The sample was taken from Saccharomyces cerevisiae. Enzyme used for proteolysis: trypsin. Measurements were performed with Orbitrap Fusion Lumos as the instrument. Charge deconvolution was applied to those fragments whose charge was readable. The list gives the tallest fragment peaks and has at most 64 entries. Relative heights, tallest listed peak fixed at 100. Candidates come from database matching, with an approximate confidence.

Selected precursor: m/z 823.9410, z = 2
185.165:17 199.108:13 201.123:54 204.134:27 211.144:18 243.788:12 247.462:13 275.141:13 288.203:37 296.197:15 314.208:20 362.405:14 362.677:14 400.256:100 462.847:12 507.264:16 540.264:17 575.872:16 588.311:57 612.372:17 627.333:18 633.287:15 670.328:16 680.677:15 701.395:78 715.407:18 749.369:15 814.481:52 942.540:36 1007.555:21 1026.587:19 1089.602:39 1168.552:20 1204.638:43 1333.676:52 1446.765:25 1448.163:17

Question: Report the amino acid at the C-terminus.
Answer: Arginine, written R.

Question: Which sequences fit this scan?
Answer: SIIEDFQILGQDIR
Certainty: firm, 99%

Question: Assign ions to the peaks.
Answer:
- b2, 201.123
- y2, 288.203
- b3-H2O, 296.197
- b3, 314.208
- b5-H2O, 540.264
- y5, 588.311
- y6, 701.395
- y7, 814.481
- y8, 942.540
- y9, 1089.602
- y10, 1204.638
- y11, 1333.676
- y12, 1446.765